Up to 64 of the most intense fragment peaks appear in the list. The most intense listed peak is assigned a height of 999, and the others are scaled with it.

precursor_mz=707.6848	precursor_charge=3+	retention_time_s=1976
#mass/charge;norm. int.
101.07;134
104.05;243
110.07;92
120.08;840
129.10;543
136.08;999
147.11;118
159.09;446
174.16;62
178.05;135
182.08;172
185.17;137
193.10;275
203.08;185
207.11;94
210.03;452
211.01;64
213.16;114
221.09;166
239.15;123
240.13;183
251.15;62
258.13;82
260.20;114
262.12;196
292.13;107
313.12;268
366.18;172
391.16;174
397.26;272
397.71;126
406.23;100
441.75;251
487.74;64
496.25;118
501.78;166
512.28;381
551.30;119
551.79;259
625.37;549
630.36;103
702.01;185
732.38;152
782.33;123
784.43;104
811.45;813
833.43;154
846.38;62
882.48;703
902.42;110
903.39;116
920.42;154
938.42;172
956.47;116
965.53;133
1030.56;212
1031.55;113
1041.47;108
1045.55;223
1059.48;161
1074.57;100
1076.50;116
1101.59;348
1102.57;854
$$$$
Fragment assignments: {"y1 +K": 147.11, "y2 +L": 260.20, "y3 +H": 397.26, "y4 +D": 512.28, "y5 +I": 625.37, "y6 +W": 811.45, "y6^2+": 406.23, "y7 +A": 882.48, "y7^2+": 441.75, "y8 +Y": 1045.55, "y9 +G": 1102.57, "y9^2+": 551.79, "b10": 1076.50, "y1-H2O": 129.10, "y6-NH3^2+": 397.71, "b2-H2O": 239.15, "b2-NH3": 240.13, "b2-H2O^2+": 120.08, "b4-H2O": 496.25, "b8-NH3": 903.39, "b10-NH3": 1059.48, "a1": 101.07, "prec-NH3^3+": 702.01, "internal GY-CO": 193.10, "internal GY": 221.09, "internal HL": 251.15, "internal GYA": 292.13, "internal IDH": 366.18, "immonium H": 110.07, "immonium Y": 136.08, "immonium W": 159.09}
Interpretation: QKEQFSDGVGYAWIDHLK, 0.99
Calculated monoisotopic mass: 2120.0327 Da
Mass error: -0.1 ppm
Precursor neutral mass: 2120.033 Da

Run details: Derived from Toxoplasma gondii RH. Sample conditions: strain: RH Δku80 TATi; material: tachyzoites; treatment: biotin; dose: 150 µM; time: 24 h; medium: ED1 medium in human foreskin fibroblasts; extract: streptavidin pulldown. Cleavage enzyme: trypsin. MS instrument: Q Exactive.